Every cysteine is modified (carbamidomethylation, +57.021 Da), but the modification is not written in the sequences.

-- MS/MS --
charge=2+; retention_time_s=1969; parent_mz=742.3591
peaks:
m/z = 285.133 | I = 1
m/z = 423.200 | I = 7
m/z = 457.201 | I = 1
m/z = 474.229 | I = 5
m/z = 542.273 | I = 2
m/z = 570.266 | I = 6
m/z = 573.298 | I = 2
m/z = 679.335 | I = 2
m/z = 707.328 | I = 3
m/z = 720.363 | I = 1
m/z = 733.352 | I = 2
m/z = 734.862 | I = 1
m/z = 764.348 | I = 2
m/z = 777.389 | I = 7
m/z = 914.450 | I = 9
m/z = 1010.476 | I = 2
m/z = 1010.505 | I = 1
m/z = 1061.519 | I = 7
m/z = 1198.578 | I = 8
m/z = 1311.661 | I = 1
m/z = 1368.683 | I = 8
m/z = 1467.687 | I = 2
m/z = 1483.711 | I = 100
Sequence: DGIHFHGFVPSDR
Conf.: secure, 99%
Modifications: none | Formula: C67H94N20O19 | Calculated mass: 1482.7004 Da | Backbone bonds with an ion: 9 of 12 | Source protein: GT1-family glycosyltransferase (CCNA_00469, A0A0H3C3T2) | Residues: 276-288 | Protein's organism: Caulobacter vibrioides | Observed mass: 1482.704 Da | Order taken from the database: P10-R13
Annotation:
y4: 474.229
y5: 573.298
y6: 720.363
y7: 777.389
y8: 914.450
y9: 1061.519
y10: 1198.578
y11: 1311.661
y12: 1368.683
b4: 423.200
b5: 570.266
b6: 707.328
b7: 764.348
y4-NH3: 457.201
a5: 542.273
a6: 679.335
parent-H2O++: 733.352
parent: 1483.711

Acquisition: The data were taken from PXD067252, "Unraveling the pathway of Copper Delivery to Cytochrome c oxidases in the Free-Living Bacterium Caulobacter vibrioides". Sample origin: Caulobacter vibrioides NA1000. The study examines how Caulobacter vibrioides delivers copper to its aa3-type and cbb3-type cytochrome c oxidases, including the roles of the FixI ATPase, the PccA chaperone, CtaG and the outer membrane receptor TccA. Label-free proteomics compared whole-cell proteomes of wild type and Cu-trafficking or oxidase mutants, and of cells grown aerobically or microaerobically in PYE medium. The sample: strain: NA1000; material: whole cells. Proteolysis: trypsin. Spectra were acquired on timsTOF Pro.